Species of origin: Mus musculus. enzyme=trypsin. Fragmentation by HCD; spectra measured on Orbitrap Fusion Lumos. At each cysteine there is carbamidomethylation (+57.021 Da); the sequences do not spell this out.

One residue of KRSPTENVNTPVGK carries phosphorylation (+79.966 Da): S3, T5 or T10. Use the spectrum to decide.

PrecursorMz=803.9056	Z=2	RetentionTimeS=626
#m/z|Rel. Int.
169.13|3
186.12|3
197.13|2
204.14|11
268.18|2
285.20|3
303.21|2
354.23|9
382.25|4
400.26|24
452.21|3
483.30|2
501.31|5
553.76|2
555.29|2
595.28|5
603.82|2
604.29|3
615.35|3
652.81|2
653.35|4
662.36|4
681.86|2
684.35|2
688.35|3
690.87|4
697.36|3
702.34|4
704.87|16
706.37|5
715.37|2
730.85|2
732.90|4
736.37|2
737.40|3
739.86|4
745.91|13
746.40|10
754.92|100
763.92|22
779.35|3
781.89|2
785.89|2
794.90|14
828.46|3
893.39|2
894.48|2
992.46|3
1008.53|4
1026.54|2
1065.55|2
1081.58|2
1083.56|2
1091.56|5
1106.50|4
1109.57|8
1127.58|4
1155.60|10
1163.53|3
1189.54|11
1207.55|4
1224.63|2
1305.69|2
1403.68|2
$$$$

Putting the modification on S3 matches b3 at 452.21 and y11 at 1155.60; putting it on T5 does not. A fit to y5 at 501.31, b9 at 1106.50 and y11 at 1155.60 is obtained with S3 and not with T10. The residue carrying it is S3: KRS[Phospho]PTENVNTPVGK.

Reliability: secure
Peak identities: 169.13 = int. PV-CO; 186.12 = y2-H2O; 197.13 = int. PV; 204.14 = y2; 268.18 = b2-NH3; 285.20 = b2; 303.21 = y3; 354.23 = b3-H3PO4; 382.25 = y4-H2O; 400.26 = y4; 452.21 = b3; 483.30 = y5-H2O; 501.31 = y5; 553.76 = b9++; 555.29 = b10-H3PO4++; 595.28 = b10-H2O++; 603.82 = b11-H3PO4++; 604.29 = b10++; 615.35 = y6; 652.81 = b11++; 653.35 = b12-H3PO4++; 681.86 = b13-H3PO4++; 690.87 = y13-H3PO4++; 702.34 = b12++; 730.85 = b13++; 739.86 = y13++; 754.92 = p-H3PO4++; 779.35 = b6; 794.90 = p-H2O++; 828.46 = y8; 893.39 = b7; 894.48 = b8-H3PO4; 992.46 = b8; 1008.53 = b9-H3PO4; 1106.50 = b9; 1109.57 = b10-H3PO4; 1155.60 = y11; 1189.54 = b10-H2O; 1207.55 = b10; 1224.63 = y12-H3PO4; 1305.69 = b12-H3PO4; 1403.68 = b12